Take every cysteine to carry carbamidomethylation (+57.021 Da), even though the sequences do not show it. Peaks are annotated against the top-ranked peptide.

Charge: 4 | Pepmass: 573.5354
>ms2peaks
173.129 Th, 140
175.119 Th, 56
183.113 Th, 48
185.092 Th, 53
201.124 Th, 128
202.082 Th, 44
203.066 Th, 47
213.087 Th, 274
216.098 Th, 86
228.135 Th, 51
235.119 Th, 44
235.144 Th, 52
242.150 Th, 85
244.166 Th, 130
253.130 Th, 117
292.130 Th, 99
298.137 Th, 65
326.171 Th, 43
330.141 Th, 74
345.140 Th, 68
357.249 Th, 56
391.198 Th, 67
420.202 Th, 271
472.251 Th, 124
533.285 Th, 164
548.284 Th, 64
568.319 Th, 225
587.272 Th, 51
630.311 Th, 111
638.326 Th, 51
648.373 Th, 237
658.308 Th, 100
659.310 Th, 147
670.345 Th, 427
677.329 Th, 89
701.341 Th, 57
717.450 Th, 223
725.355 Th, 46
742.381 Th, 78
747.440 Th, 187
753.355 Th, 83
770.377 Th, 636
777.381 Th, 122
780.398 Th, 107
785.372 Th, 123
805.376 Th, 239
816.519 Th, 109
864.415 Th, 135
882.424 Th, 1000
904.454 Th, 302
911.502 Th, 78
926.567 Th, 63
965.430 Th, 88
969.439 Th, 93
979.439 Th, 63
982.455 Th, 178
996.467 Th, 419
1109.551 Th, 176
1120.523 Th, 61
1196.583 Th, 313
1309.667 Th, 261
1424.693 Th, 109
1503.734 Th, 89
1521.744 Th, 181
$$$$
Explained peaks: 175.12 is y1 +R; 420.20 is y4 +GGM; 533.29 is y5 +I; 670.35 is y6 +H; 785.37 is y7 +D; 882.42 is y8 +P; 996.47 is y9 +N; 1109.55 is y10 +L; 1196.58 is y11 +S; 1309.67 is y12 +L; 1424.69 is y13 +D; 1521.74 is y14 +P; 203.07 is b2 +SD; 472.25 is b4 +LR; 770.38 is b7 +PSN; 982.46 is b9 +PD; 864.42 is y8-H2O; 979.44 is y9-NH3; 1503.73 is y14-H2O; 298.14 is b3-H2O; 638.33 is b6-H2O; 753.36 is b7-NH3; 965.43 is b9-NH3; 742.38 is a7; 173.13 is internal LS-CO; 183.11 is internal LS-H2O; 185.09 is internal PS; 201.12 is internal LS; 202.08 is internal SN; 213.09 is internal PD; 228.14 is internal LN; 326.17 is internal PDL
Match: SDLRPSNPDLSLNPDHIGGMR
Match confidence: 99%
Modified residues: none | Formula: C95H155N31O33S | Calculated mass: 2290.1124 Da | Bond coverage: 14 of 20 | Source protein: EF-hand domain-containing protein (NEMVEDRAFT_v1g184535, A7S1I1) | Protein positions: 635-655 | Taxon: Nematostella vectensis | Precursor neutral mass: 2290.112 Da

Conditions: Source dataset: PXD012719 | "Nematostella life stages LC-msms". Sample from Nematostella vectensis. The digestion used trypsin. Which instrument? Q Exactive. Note that fragments of known charge are reported as if singly charged.